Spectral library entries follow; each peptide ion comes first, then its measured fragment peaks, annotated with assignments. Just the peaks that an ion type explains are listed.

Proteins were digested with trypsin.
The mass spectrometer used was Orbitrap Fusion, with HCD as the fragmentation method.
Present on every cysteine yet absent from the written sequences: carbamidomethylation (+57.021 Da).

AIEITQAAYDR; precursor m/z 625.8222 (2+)
BEGIN PEAKS
• 136.076  89 <Imm-Y>
• 157.133  100 <a(2)>
• 175.119  44 <y(1)>
• 185.128  69 <b(2)>
• 314.171  44 <b(3)>
• 453.208  12 <y(3)>
• 524.245  21 <y(4)>
• 595.283  35 <y(5)>
• 723.341  27 <y(6)>
• 824.388  80 <y(7)>
• 937.472  41 <y(8)>
• 1048.500  7 <y(9)-H2O>
• 1066.513  52 <y(9)>
END PEAKS
Chance of being right: 0.99

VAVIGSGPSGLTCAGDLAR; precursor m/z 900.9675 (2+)
BEGIN PEAKS
• 171.112  60 <b(2)>
• 175.118  26 <y(1)>
• 185.092  7 <internal PS>
• 185.164  28 <internal VI-CO>
• 201.123  20 <internal DL-CO>
• 213.159  11 <internal VI>
• 229.118  7 <internal DL>
• 246.156  9 <y(2)>
• 270.181  91 <b(3)>
• 284.197  7 <internal AVI>
• 286.140  7 <internal GDL>
• 299.137  7 <internal GSGP>
• 315.167  14 <internal IGSG>
• 341.218  16 <internal AVIG>
• 355.198  8 <internal PSGL>
• 355.270  10 <a(4)>
• 359.240  32 <y(3)>
• 383.265  7 <b(4)>
• 531.289  15 <y(5)>
• 602.325  8 <y(6)>
• 609.302  14 <y(12)++>
• 762.358  16 <y(7)>
• 766.379  16 <y(16)++>
• 863.401  37 <y(8)>
• 976.482  9 <y(9)>
• 1033.507  27 <y(10)>
• 1120.534  13 <y(11)>
• 1217.589  85 <y(12)>
• 1252.635  7 <b(14)-H2O>
• 1274.615  61 <y(13)>
• 1361.642  34 <y(14)>
• 1400.652  11 <y(15)-H2O>
• 1418.666  100 <y(15)>
• 1531.756  17 <y(16)>
END PEAKS
Chance of being right: 0.99